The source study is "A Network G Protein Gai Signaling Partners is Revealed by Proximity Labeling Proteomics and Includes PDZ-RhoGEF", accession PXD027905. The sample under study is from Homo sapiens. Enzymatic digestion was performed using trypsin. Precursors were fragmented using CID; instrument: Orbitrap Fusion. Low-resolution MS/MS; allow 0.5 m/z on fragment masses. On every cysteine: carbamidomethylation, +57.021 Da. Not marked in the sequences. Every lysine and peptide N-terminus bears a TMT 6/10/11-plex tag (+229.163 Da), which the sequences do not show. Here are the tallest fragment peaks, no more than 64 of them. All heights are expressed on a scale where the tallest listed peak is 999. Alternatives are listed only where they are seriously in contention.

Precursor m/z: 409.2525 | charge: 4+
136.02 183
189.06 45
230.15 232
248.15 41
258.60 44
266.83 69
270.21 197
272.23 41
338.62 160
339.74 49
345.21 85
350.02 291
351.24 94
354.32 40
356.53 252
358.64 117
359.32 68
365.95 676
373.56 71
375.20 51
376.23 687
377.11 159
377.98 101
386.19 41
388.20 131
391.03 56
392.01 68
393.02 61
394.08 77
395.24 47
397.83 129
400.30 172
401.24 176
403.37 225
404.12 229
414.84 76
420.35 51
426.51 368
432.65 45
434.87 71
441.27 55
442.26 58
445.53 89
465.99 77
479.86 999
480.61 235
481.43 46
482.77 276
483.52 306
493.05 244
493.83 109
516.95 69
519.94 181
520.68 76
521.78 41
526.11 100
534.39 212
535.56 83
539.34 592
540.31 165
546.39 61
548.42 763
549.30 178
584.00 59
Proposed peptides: {"KELEHYK": 0.99}
Modified residues: only the fixed ones
Monoisotopic mass: 1632.9808 Da
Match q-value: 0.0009
Protein: Girdin (CCDC88A, Q3V6T2)
Location: 615-621
Taxon: Homo sapiens
Measured neutral mass: 1632.981 Da
Stretches of unproven order: K1-L3
Assigned peaks:
136.02 → Y immonium
365.95 → b5^3
376.23 → y1
377.11 → y1 isotope
403.37 → y4^2
479.86 → b4^2
539.34 → y2
540.31 → y2 isotope
548.42 → b5^2